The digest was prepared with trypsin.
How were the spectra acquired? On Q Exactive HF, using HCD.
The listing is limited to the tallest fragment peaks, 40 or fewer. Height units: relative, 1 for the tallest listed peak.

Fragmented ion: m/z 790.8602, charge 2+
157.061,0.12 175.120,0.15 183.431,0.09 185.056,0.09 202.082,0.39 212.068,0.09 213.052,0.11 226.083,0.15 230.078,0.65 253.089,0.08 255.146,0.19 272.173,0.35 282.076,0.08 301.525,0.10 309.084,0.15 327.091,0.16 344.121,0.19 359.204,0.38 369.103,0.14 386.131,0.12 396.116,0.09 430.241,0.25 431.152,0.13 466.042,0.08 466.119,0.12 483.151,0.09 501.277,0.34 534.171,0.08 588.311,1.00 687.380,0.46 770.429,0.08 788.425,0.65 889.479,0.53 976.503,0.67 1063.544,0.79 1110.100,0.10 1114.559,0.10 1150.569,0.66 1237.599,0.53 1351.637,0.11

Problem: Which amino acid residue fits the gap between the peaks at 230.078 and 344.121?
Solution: Gap 114.043: asparagine (N), residue mass 114.043.

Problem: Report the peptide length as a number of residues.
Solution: It has 16 residues.

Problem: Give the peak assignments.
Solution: 175.12 y1 | 272.17 y2 | 359.20 y3 | 430.24 y4 | 501.28 y5 | 588.31 y6 | 687.38 y7 | 788.43 y8 | 889.48 y9 | 976.50 y10 | 1063.54 y11 | 1150.57 y12 | 1237.60 y13 | 1351.64 y14 | 230.08 b2 | 344.12 b3 | 431.15 b4 | 255.15 y2-NH3 | 212.07 b2-H2O | 213.05 b2-NH3 | 327.09 b3-NH3 | 202.08 a2

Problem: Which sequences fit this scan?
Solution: NDNSSSSTTVSAASPR (0.99)

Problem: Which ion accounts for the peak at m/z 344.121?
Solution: m/z 344.121 corresponds to b3, i.e. the first 3 residues (NDN), charge 1+.

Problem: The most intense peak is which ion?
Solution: That peak, m/z 588.311, is y6: the last 6 residues (SAASPR), charge 1+.

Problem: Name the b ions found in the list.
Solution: b2, b3 and b4.

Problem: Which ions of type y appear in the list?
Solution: y1, y2, y3, y4, y5, y6, y7, y8, y9, y10, y11, y12, y13 and y14.